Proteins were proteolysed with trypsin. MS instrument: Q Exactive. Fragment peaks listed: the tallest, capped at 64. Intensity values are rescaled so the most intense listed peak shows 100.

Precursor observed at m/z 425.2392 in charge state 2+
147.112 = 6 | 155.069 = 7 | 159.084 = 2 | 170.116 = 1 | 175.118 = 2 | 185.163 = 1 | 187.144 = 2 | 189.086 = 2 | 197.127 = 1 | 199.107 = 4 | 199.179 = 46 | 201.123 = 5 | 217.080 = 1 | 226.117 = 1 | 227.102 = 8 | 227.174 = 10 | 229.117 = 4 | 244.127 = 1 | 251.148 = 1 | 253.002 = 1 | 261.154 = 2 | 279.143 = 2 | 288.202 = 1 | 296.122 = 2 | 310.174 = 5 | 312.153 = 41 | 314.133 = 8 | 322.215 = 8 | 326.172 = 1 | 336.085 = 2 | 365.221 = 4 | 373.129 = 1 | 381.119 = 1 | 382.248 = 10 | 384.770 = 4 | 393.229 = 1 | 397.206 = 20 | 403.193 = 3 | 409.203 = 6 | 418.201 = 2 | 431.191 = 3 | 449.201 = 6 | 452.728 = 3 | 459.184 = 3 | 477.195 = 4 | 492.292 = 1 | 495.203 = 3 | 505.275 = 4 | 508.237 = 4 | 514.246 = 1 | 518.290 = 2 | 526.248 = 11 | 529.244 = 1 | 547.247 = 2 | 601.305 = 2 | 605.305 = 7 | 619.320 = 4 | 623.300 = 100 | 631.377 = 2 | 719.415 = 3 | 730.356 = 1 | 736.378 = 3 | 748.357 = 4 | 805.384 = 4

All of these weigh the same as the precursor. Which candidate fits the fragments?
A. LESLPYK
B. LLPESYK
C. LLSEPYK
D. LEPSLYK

Option B: LLPESYK. b and y ion matches: 3 for A, 8 for B, 6 for C and 3 for D.

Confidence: secure
Fragment ions: y1 = 147.112, internal-ES-CO = 189.086, internal-PE-CO = 199.107, a2 = 199.179, internal-ES = 217.080, internal-PE = 227.102, b2 = 227.174, internal-PES-H2O = 296.122, y2 = 310.174, y5(2+) = 312.153, internal-PES = 314.133, y3 = 397.206, internal-PESY = 477.195, y4-H2O = 508.237, y4 = 526.248, y5 = 623.300, y6 = 736.378